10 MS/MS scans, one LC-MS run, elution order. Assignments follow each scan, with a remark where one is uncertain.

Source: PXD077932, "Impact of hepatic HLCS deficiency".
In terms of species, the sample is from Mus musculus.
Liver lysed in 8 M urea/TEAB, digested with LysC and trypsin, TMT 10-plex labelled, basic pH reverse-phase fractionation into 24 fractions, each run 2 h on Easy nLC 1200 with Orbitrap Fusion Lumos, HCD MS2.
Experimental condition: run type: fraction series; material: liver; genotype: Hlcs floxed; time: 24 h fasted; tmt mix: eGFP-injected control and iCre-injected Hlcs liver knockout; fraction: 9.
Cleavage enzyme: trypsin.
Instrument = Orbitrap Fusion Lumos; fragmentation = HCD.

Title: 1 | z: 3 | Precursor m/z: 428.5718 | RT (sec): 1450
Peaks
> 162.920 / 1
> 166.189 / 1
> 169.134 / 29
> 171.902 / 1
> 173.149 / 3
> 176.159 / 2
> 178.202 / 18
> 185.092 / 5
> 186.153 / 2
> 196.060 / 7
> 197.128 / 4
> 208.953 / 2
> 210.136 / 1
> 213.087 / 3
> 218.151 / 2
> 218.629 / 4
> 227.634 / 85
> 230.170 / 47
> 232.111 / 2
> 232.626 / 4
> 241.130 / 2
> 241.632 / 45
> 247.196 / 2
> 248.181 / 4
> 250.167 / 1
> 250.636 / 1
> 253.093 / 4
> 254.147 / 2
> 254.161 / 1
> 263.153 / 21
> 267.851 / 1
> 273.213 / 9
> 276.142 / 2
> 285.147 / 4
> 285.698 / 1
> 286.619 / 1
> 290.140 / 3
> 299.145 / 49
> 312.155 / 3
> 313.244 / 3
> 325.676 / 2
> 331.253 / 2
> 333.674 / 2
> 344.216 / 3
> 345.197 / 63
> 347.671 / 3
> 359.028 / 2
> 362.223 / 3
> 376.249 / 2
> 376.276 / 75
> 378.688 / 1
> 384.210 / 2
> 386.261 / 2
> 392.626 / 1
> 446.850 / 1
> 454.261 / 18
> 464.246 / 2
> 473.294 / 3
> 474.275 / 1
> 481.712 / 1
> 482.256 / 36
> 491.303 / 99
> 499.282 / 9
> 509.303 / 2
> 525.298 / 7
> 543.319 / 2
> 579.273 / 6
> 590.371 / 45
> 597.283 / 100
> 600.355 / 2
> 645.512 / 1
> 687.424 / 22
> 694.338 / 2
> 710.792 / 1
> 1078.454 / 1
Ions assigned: y1 at 376.28; y2 at 491.30; y3 at 590.37; y4 at 687.42; y4^2 at 344.22; b1 at 345.20; b2 at 482.26; b2^2 at 241.63; b3 at 597.28; b3^2 at 299.15; b4 at 694.34; b4^2 at 347.67; y2-H2O at 473.29; y2-NH3 at 474.28; b2-H2O at 464.25; b2-H2O^2 at 232.63; b3-H2O at 579.27; b3-H2O^2 at 290.14; a2 at 454.26; internal PV-CO at 169.13; internal DP-CO at 185.09; internal PV at 197.13; internal DP at 213.09; internal HD at 253.09; internal DPV at 312.16; tag ion at 230.17
Peptide call: (tmt)-DHDPVDK(tmt)
Confidence: very high

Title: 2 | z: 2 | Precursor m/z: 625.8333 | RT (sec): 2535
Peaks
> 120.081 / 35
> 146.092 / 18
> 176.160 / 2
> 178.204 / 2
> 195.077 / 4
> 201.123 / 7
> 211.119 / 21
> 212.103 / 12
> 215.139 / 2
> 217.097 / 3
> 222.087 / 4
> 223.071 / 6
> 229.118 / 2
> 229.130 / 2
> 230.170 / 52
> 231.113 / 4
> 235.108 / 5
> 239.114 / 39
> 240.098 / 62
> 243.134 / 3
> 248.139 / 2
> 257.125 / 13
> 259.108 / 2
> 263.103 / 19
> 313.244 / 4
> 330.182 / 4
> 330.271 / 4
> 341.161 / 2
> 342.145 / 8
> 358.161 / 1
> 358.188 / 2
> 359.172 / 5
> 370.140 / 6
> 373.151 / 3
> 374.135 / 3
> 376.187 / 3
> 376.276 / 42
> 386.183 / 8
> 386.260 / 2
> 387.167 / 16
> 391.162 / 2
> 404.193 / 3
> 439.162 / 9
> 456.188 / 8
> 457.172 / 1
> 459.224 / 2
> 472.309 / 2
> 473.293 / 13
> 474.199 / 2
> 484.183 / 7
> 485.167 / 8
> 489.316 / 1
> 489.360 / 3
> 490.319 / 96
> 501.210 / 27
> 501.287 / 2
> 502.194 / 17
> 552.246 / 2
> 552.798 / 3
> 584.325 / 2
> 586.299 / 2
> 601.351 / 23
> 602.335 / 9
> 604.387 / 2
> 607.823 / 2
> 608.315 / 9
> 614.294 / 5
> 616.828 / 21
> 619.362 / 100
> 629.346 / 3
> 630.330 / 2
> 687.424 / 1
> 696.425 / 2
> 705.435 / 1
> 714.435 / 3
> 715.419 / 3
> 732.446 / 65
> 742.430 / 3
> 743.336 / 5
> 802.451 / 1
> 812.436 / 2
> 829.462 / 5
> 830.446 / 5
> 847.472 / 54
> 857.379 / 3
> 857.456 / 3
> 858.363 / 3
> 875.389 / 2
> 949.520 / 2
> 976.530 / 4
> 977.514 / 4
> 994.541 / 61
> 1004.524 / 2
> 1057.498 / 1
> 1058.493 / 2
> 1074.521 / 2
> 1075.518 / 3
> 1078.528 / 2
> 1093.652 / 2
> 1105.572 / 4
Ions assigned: y1 at 376.28; y2 at 490.32; y3 at 619.36; y4 at 732.45; y5 at 847.47; y6 at 994.54; b2 at 257.13; b3 at 404.19; b7 at 875.39; y2-H2O at 472.31; y2-NH3 at 473.29; y3-H2O at 601.35; y3-NH3 at 602.34; y4-H2O at 714.44; y4-NH3 at 715.42; y5-H2O at 829.46; y5-NH3 at 830.45; y6-H2O at 976.53; y6-NH3 at 977.51; y7-NH3 at 1105.57; y7-H2O^2 at 552.80; b2-H2O at 239.11; b2-NH3 at 240.10; b3-H2O at 386.18; b3-NH3 at 387.17; b4-H2O at 501.21; b4-NH3 at 502.19; b5-H2O at 614.29; b6-H2O at 743.34; b7-H2O at 857.38; b7-NH3 at 858.36; a2 at 229.13; prec-H2O^2 at 616.83; internal DL-CO at 201.12; internal LE-CO at 215.14; internal DL at 229.12; internal FD-CO at 235.11; internal LE at 243.13; internal FD at 263.10; internal DLE at 358.16; internal FDL at 376.19; internal QFD at 391.16; imm. F at 120.08; tag ion at 230.17
Peptide call: QQFDLENK(tmt)
Confidence: very high

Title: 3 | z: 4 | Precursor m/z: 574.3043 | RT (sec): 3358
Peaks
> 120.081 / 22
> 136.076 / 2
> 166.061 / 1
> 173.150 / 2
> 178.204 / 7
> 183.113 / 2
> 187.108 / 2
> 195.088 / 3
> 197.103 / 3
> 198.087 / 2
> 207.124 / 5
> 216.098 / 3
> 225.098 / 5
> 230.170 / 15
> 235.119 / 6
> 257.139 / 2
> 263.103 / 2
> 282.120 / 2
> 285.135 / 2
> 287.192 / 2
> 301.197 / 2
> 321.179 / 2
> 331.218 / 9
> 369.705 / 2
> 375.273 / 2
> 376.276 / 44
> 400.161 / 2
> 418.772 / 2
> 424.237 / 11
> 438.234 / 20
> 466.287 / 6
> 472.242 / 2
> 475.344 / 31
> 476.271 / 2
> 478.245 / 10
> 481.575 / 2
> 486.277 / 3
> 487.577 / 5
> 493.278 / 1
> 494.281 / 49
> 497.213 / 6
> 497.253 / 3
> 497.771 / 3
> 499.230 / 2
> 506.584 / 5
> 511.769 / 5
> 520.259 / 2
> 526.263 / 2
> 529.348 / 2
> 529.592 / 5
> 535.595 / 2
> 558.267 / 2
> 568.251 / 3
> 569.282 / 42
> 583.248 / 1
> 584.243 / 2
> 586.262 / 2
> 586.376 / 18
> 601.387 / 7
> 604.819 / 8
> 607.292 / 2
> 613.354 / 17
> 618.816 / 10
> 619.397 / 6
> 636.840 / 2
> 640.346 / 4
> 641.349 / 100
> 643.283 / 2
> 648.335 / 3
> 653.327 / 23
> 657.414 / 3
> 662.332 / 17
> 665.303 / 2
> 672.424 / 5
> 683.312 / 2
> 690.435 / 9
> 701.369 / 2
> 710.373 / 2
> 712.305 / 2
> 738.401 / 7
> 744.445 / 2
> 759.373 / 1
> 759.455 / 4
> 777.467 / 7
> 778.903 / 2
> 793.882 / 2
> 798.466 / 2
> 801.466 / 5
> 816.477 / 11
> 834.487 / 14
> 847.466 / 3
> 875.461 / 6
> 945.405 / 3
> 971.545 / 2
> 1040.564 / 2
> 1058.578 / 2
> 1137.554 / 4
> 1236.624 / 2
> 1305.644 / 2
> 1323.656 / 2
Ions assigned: none
Peptide call: no reliable match

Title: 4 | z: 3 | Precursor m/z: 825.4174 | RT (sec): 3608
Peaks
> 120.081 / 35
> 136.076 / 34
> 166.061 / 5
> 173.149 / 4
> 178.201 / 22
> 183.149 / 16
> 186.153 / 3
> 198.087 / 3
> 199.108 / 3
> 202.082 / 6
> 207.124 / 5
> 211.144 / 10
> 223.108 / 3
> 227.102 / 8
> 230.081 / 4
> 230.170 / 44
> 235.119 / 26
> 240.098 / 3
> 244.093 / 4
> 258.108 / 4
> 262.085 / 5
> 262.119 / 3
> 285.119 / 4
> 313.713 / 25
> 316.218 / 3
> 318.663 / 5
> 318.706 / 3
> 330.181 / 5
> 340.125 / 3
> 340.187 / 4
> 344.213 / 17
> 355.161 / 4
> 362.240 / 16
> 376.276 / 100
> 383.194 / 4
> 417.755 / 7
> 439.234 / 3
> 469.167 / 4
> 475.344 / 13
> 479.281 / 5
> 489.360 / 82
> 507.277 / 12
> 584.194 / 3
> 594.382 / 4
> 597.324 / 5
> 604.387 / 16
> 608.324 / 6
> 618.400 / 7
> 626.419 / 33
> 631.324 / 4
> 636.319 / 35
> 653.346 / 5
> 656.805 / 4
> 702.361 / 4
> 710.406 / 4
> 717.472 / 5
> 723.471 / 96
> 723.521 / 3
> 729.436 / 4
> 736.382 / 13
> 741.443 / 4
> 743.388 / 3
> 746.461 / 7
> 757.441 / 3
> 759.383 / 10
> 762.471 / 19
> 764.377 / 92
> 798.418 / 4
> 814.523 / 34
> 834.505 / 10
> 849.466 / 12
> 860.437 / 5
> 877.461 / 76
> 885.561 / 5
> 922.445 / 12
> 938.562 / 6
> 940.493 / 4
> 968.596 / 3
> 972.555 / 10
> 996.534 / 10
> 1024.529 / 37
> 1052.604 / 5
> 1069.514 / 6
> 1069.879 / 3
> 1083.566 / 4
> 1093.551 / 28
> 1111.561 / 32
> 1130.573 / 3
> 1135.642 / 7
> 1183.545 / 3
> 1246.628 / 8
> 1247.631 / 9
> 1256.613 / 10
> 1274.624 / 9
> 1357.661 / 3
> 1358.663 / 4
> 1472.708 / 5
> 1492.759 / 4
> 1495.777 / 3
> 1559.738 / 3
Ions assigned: y1 at 376.28; y2 at 489.36; y3 at 626.42; y3^2 at 313.71; y4 at 723.47; y4^2 at 362.24; y6 at 938.56; y7 at 1052.60; b1 at 344.21; b2 at 507.28; b3 at 636.32; b4 at 764.38; b5 at 877.46; b6 at 1024.53; b7 at 1111.56; b8 at 1274.62; y5-NH3 at 834.51; y5-NH3^2 at 417.76; y8-CH4SO at 1135.64; b5-NH3 at 860.44; b7-H2O at 1093.55; b8-H2O at 1256.61; b9-CH4SO at 1357.66; a1 at 316.22; a2 at 479.28; a3 at 608.32; a4 at 736.38; a5 at 849.47; a6 at 996.53; a7 at 1083.57; a8 at 1246.63; internal NS at 202.08; internal PH-CO at 207.12; internal PH at 235.12; internal EQ-H2O at 240.10; internal EQ at 258.11; internal M(ox)N at 262.09; imm. F at 120.08; imm. Y at 136.08; tag ion at 230.17; a8 iso1 at 1247.63; b9-CH4SO iso1 at 1358.66
Peptide call: (tmt)-NYEQLFSYM(ox)NSQPHLK(tmt) selected as M+1
Confidence: low
Could also be: (tmt)-NYEQLFSYM(ox)N(deam)SQPHLK(tmt) - low

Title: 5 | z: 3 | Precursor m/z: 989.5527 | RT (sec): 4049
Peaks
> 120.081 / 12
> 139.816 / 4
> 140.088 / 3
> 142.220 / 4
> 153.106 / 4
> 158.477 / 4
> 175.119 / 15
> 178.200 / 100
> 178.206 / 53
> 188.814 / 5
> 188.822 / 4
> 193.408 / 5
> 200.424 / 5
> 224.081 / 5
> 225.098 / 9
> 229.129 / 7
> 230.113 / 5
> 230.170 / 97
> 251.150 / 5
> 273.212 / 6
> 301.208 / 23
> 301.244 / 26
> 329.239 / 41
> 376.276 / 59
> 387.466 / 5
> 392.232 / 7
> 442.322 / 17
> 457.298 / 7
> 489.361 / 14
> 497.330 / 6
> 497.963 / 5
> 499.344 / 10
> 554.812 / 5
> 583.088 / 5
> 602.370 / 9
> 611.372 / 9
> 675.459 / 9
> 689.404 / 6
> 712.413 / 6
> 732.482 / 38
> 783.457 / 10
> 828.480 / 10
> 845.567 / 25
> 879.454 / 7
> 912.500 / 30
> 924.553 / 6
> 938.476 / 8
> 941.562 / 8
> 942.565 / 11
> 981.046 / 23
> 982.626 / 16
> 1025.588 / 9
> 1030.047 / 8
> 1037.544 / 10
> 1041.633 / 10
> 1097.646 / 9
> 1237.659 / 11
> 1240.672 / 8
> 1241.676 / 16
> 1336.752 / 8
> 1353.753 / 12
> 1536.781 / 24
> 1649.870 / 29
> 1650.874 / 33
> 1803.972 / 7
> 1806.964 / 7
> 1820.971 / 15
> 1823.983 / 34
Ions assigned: y1 at 376.28; y2 at 489.36; y4 at 675.46; y5 at 732.48; y6 at 845.57; y7 at 982.63; y8 at 1097.65; b1 at 301.21; b3 at 497.33; b4 at 611.37; b5 at 712.41; b6 at 783.46; b7 at 912.50; b8 at 1025.59; b10 at 1240.67; b11 at 1353.75; y14-NH3 at 1823.98; a1 at 273.21; tag ion at 230.17
Peptide call: (tmt)-APVNTAELTNLLM(ox)QQN(deam)HIGSVIK(tmt)
Confidence: high

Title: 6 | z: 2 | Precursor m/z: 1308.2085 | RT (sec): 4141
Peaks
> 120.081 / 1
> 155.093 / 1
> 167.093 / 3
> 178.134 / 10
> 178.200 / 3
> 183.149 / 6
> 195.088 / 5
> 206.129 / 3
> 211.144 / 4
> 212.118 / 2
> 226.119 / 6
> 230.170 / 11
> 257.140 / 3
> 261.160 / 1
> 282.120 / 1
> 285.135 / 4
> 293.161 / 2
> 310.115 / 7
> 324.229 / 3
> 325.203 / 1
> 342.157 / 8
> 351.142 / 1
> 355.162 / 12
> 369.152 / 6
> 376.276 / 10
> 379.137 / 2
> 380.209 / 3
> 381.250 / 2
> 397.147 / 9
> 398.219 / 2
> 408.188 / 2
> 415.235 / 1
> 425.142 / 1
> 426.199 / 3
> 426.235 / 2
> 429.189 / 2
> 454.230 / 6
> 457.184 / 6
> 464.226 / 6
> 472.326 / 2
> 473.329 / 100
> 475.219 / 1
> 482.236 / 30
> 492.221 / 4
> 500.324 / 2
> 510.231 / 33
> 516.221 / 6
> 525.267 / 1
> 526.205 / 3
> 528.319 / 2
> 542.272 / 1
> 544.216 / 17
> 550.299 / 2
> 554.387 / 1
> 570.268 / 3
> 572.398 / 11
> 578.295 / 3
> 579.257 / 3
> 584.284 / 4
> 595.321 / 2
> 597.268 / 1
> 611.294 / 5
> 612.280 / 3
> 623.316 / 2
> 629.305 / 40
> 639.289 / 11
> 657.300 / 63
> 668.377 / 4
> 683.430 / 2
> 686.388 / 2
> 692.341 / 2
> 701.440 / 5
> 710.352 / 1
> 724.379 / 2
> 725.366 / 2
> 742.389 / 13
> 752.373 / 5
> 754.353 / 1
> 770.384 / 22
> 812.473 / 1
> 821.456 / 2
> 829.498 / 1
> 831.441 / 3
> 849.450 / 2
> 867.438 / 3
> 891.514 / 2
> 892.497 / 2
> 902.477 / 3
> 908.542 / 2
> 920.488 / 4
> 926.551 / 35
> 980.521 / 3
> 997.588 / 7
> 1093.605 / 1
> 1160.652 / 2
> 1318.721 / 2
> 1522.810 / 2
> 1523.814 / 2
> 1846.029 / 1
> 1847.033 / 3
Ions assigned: y1 at 376.28; y2 at 473.33; y3 at 572.40; y4 at 701.44; y5 at 829.50; y6 at 926.55; y7 at 997.59; y8 at 1160.65; y10 at 1318.72; y12 at 1522.81; y15 at 1846.03; b5 at 510.23; b6 at 657.30; b7 at 770.38; b8 at 867.44; b9 at 980.52; b10 at 1093.61; y3-H2O at 554.39; y4-H2O at 683.43; y5-NH3 at 812.47; y6-H2O at 908.54; b4-H2O at 355.16; b5-H2O at 492.22; b6-H2O at 639.29; b7-H2O at 752.37; a5 at 482.24; a6 at 629.31; a7 at 742.39; internal GH-CO at 167.09; internal IP-CO at 183.15; internal GH at 195.09; internal IP at 211.14; internal PQ at 226.12; internal HF-CO at 257.14; internal FI at 261.16; internal HF at 285.14; internal DGH at 310.12; internal IPI at 324.23; internal GHF at 342.16; internal PILG at 381.25; internal SDGH at 397.15; internal HFI at 398.22; internal APQE at 426.20; internal PQEV at 454.23; internal DGHF at 457.18; internal PILGF at 528.32; imm. F at 120.08; tag ion at 230.17; y12 iso1 at 1523.81
Peptide call: LSDGHFIPILGFGTYAPQEVPK(tmt)
Confidence: very high

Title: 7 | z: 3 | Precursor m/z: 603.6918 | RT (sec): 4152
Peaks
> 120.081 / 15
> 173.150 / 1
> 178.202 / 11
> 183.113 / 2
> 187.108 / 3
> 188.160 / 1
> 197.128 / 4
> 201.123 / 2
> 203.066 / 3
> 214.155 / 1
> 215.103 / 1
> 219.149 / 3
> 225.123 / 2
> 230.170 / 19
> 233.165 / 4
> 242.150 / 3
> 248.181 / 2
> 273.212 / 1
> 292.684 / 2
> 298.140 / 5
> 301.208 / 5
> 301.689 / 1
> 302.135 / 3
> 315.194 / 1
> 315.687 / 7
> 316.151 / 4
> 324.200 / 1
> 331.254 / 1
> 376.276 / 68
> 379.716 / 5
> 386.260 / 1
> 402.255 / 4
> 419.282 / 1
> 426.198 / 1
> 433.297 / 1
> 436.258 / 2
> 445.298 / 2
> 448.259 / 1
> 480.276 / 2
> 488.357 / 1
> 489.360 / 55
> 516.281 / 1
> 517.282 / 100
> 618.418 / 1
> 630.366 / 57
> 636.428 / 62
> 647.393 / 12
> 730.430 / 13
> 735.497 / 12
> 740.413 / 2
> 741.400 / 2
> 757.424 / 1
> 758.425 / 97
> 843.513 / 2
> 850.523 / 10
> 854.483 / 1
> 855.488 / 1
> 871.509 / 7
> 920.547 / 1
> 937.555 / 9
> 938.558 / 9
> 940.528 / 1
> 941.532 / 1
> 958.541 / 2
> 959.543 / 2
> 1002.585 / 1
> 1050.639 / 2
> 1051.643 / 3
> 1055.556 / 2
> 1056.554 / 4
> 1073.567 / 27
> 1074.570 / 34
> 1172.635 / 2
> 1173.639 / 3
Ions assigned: y1 at 376.28; y2 at 489.36; y3 at 636.43; y4 at 735.50; y5 at 850.52; y6 at 937.56; y7 at 1050.64; b1 at 301.21; b2 at 402.26; b3 at 517.28; b4 at 630.37; b5 at 758.43; b6 at 871.51; b7 at 958.54; b8 at 1073.57; b9 at 1172.64; y3-H2O at 618.42; b5-H2O at 740.41; b5-NH3 at 741.40; b6-NH3 at 854.48; b7-H2O at 940.53; b8-H2O at 1055.56; a1 at 273.21; a5 at 730.43; a6 at 843.51; internal LS-H2O at 183.11; internal DV-CO at 187.11; internal LS at 201.12; internal SD at 203.07; internal LQ-CO at 214.16; internal DV at 215.10; internal LQ at 242.15; internal LSD-H2O at 298.14; internal SDV at 302.14; internal LSD at 316.15; imm. F at 120.08; tag ion at 230.17; b6-NH3 iso1 at 855.49; y6 iso1 at 938.56; b7-H2O iso1 at 941.53; b7 iso1 at 959.54; y7 iso1 at 1051.64; b8-H2O iso1 at 1056.55; b8 iso1 at 1074.57; b9 iso1 at 1173.64
Peptide call: (tmt)-ATDLQLSDVFLK(tmt) selected as M+1
Confidence: very high

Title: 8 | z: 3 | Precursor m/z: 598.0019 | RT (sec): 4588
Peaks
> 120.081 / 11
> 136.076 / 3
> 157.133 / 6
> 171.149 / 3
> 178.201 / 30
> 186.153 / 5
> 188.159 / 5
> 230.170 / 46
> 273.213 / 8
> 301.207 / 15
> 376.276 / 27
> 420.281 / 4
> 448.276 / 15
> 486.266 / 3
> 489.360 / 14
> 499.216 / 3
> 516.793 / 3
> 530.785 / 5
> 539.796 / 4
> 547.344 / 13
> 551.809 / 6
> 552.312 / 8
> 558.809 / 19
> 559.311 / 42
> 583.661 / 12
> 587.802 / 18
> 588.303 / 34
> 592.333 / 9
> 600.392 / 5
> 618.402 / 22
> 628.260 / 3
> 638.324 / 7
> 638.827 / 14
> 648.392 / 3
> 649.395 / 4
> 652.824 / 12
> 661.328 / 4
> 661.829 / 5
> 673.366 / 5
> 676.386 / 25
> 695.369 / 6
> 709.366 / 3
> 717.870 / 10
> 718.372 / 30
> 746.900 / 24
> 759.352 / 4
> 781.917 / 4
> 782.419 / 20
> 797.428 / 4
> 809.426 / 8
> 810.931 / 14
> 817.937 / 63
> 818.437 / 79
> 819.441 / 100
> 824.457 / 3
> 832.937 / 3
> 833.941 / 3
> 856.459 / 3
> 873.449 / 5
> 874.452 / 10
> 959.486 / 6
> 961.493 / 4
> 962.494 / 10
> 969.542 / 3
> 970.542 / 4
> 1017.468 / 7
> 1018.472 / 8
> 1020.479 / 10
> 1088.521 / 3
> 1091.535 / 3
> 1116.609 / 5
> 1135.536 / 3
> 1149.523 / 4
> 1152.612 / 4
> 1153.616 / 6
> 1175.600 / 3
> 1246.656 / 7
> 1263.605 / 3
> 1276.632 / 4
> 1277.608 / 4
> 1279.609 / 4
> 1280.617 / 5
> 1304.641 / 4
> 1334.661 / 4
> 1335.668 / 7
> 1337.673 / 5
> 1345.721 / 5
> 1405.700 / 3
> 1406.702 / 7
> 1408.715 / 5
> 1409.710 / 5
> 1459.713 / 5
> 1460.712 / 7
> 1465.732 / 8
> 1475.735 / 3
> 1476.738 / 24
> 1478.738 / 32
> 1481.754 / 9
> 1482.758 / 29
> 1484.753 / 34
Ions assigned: y1 at 376.28; y2 at 489.36; y3 at 618.40; y5 at 856.46; y6 at 969.54; y7 at 1116.61; y7^2 at 558.81; b1 at 301.21; b2 at 448.28; b3 at 547.34; b4 at 676.39; y3-H2O at 600.39; a1 at 273.21; a2 at 420.28; a4 at 648.39; imm. F at 120.08; tag ion at 230.17; y6 iso1 at 970.54
Peptide call: (tmt)-AFVEFLTDEIK(tmt) + a sodium ion in place of a proton (+21.982 Da) (site open)
Confidence: high

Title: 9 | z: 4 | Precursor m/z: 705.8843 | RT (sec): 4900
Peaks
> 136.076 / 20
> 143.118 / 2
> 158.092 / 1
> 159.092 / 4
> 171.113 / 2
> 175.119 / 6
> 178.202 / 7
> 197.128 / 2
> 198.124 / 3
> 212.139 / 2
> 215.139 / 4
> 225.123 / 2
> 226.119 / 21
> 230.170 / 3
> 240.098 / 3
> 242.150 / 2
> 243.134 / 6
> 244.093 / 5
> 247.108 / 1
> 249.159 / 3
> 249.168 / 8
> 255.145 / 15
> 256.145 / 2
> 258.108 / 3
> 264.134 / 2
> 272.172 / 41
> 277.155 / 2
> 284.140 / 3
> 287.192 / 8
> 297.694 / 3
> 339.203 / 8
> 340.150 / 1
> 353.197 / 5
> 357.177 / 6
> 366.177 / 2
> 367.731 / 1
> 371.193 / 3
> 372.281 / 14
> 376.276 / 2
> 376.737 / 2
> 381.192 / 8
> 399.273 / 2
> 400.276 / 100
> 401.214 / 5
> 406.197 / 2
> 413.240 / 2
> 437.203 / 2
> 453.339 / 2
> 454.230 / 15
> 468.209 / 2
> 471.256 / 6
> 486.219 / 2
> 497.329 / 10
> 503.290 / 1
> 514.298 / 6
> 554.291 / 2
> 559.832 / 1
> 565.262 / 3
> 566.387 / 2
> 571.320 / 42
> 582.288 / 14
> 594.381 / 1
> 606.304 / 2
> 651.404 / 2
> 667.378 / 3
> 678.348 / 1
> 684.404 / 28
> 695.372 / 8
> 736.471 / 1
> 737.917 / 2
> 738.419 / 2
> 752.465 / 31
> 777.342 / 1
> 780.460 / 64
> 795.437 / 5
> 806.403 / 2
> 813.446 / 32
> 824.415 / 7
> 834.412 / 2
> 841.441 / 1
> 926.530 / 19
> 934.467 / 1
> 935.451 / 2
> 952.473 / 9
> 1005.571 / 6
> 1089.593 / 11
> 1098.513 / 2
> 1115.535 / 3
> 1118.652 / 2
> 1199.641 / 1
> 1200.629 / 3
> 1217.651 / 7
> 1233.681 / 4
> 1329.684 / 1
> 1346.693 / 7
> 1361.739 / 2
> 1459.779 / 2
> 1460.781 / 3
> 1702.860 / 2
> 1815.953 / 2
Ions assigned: y1 at 175.12; y2 at 272.17; y3 at 401.21; y4 at 514.30; y5 at 571.32; y6 at 684.40; y7 at 813.45; y8 at 926.53; y9 at 1089.59; y10 at 1217.65; y11 at 1346.69; y12 at 1459.78; y14 at 1702.86; y15 at 1815.95; b1 at 287.19; b2 at 400.28; b3 at 497.33; b4 at 594.38; b5 at 780.46; b7 at 1005.57; b8 at 1118.65; b9 at 1233.68; b10 at 1361.74; y1-NH3 at 158.09; y2-NH3 at 255.15; y5-NH3 at 554.29; y5-H2O^2 at 277.16; y6-NH3 at 667.38; y7-H2O at 795.44; y10-H2O at 1199.64; y10-NH3 at 1200.63; a2 at 372.28; a4 at 566.39; a5 at 752.47; internal IG-CO at 143.12; internal IG at 171.11; internal PQ-CO at 198.12; internal LE-CO at 215.14; internal LE-H2O at 225.12; internal PQ at 226.12; internal EQ-H2O at 240.10; internal QL at 242.15; internal LE at 243.13; internal N(deam)Q at 244.09; internal PW-CO at 256.15; internal EQ at 258.11; internal PW at 284.14; internal PQL at 339.20; internal QLN(deam) at 357.18; internal QLE at 371.19; internal PPW at 381.19; internal YLE at 406.20; internal LEIG at 413.24; internal PQLN(deam) at 454.23; internal N(deam)QLE at 486.22; internal PQLN(deam)Q at 582.29; internal PPWPQ at 606.30; internal PQLN(deam)QL at 695.37; imm. Y at 136.08; imm. W at 159.09; tag ion at 230.17; y12 iso1 at 1460.78
Peptide call: (tmt)-GLPPWPQLN(deam)QLEQYLEIGLEPR
Confidence: very high

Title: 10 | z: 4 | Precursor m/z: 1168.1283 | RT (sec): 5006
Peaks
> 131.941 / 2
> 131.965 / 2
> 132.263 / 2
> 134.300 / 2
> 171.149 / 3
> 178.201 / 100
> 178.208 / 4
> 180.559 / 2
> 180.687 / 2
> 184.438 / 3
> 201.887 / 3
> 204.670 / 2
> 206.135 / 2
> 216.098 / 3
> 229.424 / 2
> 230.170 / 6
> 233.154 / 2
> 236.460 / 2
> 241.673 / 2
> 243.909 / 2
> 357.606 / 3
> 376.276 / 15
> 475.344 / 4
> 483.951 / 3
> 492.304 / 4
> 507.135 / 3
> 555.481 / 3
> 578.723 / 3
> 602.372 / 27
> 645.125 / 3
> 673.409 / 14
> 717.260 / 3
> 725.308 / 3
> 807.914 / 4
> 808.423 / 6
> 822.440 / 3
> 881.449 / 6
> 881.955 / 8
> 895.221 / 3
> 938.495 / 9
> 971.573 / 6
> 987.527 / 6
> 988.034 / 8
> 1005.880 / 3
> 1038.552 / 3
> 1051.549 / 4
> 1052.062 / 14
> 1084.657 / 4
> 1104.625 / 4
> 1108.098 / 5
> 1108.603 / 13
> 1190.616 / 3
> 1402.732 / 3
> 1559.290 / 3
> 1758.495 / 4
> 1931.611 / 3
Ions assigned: y1 at 376.28; y3 at 602.37; y4 at 673.41; y7 at 971.57; y8 at 1084.66; b2 at 492.30; b13^2 at 807.91; b14^2 at 881.45; b16^2 at 987.53; b17^2 at 1051.55; b18^2 at 1108.10; b11-H2O at 1402.73; tag ion at 230.17; b14^2 iso1 at 881.96; b16^2 iso1 at 988.03; b18^2 iso1 at 1108.60
Peptide call: (tmt)-YVISLNEDASVHGFIVQLPLDSENSINTEAVINAIAPEK(tmt) selected as M+1
Confidence: high